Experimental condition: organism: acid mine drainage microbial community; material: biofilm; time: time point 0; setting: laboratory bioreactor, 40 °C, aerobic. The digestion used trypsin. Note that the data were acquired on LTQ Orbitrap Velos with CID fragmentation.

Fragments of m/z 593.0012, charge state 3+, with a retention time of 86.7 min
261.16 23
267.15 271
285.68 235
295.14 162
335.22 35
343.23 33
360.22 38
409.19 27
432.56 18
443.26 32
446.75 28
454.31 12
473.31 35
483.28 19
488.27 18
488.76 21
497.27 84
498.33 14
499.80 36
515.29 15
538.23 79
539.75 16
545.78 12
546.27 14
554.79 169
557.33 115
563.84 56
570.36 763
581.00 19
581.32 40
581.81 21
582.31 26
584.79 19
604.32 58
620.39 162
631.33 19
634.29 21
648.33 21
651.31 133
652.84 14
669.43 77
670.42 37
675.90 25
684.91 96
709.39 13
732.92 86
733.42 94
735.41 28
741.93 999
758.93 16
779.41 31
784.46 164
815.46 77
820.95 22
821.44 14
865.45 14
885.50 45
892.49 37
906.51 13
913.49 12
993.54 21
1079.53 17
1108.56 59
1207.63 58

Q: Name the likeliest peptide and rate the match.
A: FFNEIKLTDVPLVGGK
Certainty: secure, 99%

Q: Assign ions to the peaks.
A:
y3	261.16
a2	267.15
y6 2+	285.68
b2	295.14
y7 2+	335.22
internal-KLT	343.23
y4	360.22
b3	409.19
y9 2+	443.26
b7 2+	446.75
y5	473.31
b8-H2O 2+	488.27
b8-NH3 2+	488.76
b8 2+	497.27
y10 2+	499.80
b4	538.23
b9-H2O 2+	545.78
b9-NH3 2+	546.27
b9 2+	554.79
y11 2+	563.84
y6	570.36
b10 2+	604.32
y12 2+	620.39
b5-NH3	634.29
b5	651.31
b11 2+	652.84
y7	669.43
y13-H2O 2+	675.90
y13 2+	684.91
b12 2+	709.39
y14-H2O 2+	732.92
y14-H2O 2+ isotope	733.42
y14 2+	741.93
b13 2+	758.93
b6	779.41
y8	784.46
y15 2+	815.46
y9	885.50
b7	892.49
b8	993.54
b9	1108.56
b10	1207.63